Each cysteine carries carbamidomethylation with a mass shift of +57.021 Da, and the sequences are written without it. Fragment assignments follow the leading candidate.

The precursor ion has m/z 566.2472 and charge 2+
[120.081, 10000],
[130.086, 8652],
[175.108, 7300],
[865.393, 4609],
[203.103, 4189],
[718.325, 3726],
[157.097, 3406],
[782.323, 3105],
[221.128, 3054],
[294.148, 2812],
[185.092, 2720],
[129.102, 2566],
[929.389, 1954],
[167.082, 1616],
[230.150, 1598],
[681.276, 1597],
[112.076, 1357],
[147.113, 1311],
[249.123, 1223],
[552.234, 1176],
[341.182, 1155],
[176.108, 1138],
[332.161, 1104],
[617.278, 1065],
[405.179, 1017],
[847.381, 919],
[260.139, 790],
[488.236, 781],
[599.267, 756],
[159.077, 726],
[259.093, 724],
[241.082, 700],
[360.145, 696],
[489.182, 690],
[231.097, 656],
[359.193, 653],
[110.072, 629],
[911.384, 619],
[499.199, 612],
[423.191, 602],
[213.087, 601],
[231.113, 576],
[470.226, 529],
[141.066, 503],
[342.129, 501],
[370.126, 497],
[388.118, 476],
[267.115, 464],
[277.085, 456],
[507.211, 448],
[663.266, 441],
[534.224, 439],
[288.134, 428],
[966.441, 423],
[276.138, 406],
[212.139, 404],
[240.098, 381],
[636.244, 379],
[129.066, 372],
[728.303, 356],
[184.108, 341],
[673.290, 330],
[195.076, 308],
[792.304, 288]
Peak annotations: 120.08 imm F, 130.09 y1-NH3+, 175.11 a2+, 865.39 y7-CH4SO+, 203.10 b2+, 718.33 y6-CH4SO+, 782.32 y6+, 221.13 TF-CO internal, 294.15 y2+, 185.09 b2-H2O+, 129.10 y1-H2O+, 929.39 y7+, 230.15 y2-CH4SO+, 681.28 y5+, 147.11 y1+, 249.12 TF internal, 552.23 y4+, 332.16 b3-H2O+, 617.28 y5-CH4SO+, 405.18 y3-H2O+, 488.24 y4-CH4SO+, 259.09 EE internal, 241.08 EE-H2O internal, 489.18 TEEE internal, 231.10 TE internal, 359.19 y3-CH4SO+, 911.38 y7-H2O+, 423.19 y3+, 213.09 TE-H2O internal, 231.11 TF-H2O internal, 277.09 EM[+15.9949] internal, 507.21 y8-NH3++, 663.27 y5-H2O+, 534.22 y4-H2O+, 966.44 y8-CH4SO+, 276.14 y2-H2O+
Best match: TTFTEEEM[+15.9949]K
Reliability: 99%
Precursor error: -0.3 ppm | Matched intensity: 78% | Backbone bonds with an ion: 7 of 8 | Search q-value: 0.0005 | Neutral mass: 1130.480 Da

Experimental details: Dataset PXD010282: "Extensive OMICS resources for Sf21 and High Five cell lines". Species listed for the study: Spodoptera frugiperda and Trichoplusia ni. Recorded for this sample: strain: Sf21; material: cells; extract: tryptic peptides, high pH reversed-phase prefractionated; method: MaxQuant Andromeda peak list, HCD FTMS. Proteins were cut into peptides with trypsin. Fragments with a clear isotope pattern were recalculated as singly charged ions.